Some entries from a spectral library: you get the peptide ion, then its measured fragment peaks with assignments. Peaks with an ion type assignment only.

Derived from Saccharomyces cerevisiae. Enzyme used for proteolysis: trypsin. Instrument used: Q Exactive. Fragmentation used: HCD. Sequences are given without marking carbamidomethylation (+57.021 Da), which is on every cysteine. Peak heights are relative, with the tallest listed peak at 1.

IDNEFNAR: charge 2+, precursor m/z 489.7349
86.097 <1.00> "imm L/I"
87.055 <0.12> "imm N"
88.040 <0.08> "imm D"
120.081 <0.13> "imm F"
158.092 <0.02> "y1-NH3"
175.117 <0.07> "y1"
201.123 <0.21> "a2"
216.098 <0.02> "internal-NE-CO"
229.119 <0.09> "b2"
244.092 <0.03> "internal-NE"
246.157 <0.04> "y2"
343.166 <0.04> "b3"
360.201 <0.05> "y3"
507.266 <0.16> "y4"
636.314 <0.06> "y5"
733.324 <0.03> "b6"
750.348 <0.19> "y6"
848.361 <0.04> "y7-NH3"
865.375 <0.17> "y7"
Confidence: 99%